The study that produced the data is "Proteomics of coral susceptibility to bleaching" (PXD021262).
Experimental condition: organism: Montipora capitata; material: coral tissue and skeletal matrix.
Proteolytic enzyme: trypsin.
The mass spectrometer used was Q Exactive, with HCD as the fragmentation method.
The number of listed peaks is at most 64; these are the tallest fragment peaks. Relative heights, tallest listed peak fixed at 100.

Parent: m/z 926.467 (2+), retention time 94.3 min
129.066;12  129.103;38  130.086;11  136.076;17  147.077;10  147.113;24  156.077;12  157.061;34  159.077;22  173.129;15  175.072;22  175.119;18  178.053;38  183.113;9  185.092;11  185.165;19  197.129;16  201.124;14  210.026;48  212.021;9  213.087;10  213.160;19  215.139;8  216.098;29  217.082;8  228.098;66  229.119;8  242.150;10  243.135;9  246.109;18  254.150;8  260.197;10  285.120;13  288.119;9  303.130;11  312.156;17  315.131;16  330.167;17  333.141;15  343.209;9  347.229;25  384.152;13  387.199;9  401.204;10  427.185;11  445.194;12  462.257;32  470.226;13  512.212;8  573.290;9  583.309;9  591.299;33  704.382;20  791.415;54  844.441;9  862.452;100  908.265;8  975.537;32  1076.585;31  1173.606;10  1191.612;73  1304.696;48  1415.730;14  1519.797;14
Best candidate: SSASSQLDTIASLEDSLK
Match confidence: 99%
Mods: none; Molecular formula: C76H130N20O33; Calculated mass: 1850.9109 Da; Explained intensity: 76%; Backbone bonds with an ion: 15 of 17; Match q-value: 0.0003; Measured neutral mass: 1850.919 Da; Residues whose order the peaks leave open: S5-Q6
Explained peaks: 129.103 y1-H2O, 130.086 y1-NH3, 147.077 a2, 147.113 y1, 157.061 b2-H2O, 159.077 internal SA, 173.129 internal SL-CO, 175.072 b2, 183.113 internal SL-H2O, 197.129 internal TI-H2O, 201.124 internal SL, 215.139 internal TI, 216.098 internal SQ, 217.082 internal DT, 228.098 b3-H2O, 229.119 internal LD, 242.150 internal QL, 243.135 internal LE, 246.109 b3, 260.197 y2, 285.120 internal SSQ-H2O, 303.130 internal SSQ, 312.156 internal LDT-H2O, 315.131 b4-H2O, 330.167 internal LDT, 333.141 b4, 347.229 y3, 401.204 internal DTIA, 445.194 internal SLED, 462.257 y4, 573.290 y5-H2O, 591.299 y5, 704.382 y6, 791.415 y7, 844.441 y8-H2O, 862.452 y8, 975.537 y9, 1076.585 y10, 1173.606 y11-H2O, 1191.612 y11, 1304.696 y12, 1415.730 y13-NH3, 1519.797 y14